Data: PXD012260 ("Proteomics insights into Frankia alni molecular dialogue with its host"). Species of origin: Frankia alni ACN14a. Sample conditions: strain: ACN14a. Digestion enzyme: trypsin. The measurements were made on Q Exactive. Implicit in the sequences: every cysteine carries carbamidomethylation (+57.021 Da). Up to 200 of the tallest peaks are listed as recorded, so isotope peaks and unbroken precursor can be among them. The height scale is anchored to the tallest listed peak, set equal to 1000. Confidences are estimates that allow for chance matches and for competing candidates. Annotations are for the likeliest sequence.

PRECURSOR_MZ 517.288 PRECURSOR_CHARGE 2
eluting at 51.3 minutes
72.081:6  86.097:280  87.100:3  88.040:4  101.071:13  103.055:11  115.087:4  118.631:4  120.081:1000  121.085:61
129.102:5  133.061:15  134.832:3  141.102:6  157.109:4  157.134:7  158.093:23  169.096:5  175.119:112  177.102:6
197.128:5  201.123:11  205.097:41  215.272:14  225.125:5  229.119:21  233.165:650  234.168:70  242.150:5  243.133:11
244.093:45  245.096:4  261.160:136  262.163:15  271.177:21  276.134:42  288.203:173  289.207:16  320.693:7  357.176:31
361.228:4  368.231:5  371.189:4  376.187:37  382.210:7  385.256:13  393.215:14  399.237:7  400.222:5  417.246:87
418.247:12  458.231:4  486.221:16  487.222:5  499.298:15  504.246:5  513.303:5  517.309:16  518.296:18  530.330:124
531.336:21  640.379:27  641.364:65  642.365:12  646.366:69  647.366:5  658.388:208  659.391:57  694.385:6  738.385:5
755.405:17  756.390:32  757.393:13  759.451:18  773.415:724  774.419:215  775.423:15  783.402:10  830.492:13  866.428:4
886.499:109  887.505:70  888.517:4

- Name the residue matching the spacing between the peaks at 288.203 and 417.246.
  Gap 129.043: glutamate (E), residue mass 129.043.

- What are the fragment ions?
  - 175.119: y1 +R
- 288.203: y2 +L
- 417.246: y3 +E
- 530.330: y4 +L
- 658.388: y5 +Q
- 773.415: y6 +D
- 886.499: y7 +L
- 261.160: b2 +FL
- 376.187: b3 +D
- 504.246: b4 +Q
- 157.109: y1-18
- 158.093: y1-17
- 271.177: y2-17
- 399.237: y3-18
- 400.222: y3-17
- 513.303: y4-17
- 640.379: y5-18
- 641.364: y5-17
- 320.693: y5-18(2+)
- 755.405: y6-18
- 756.390: y6-17
- 233.165: a2
- 201.123: int LD-28
- 225.125: int LE-18
- 229.119: int LD
- 242.150: int QL
- 243.133: int LE
- 244.093: int DQ
- 357.176: int LDQ
- 486.221: int DQLE
- 86.097: imm L/I
- 88.040: imm D
- 101.071: imm Q
- 120.081: imm F
- 87.100: imm L/I 13C
- 121.085: imm F 13C
- 234.168: a2 13C
- 245.096: int DQ 13C
- 262.163: b2 13C
- 289.207: y2 13C
- 418.247: y3 13C
- 487.222: int DQLE 13C
- 531.336: y4 13C
- 642.365: y5-17 13C
- 659.391: y5 13C
- 757.393: y6-17 13C
- 774.419: y6 13C
- 775.423: y6 13C2
- 887.505: y7 13C

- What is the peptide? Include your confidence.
  FLDQLELR (99%)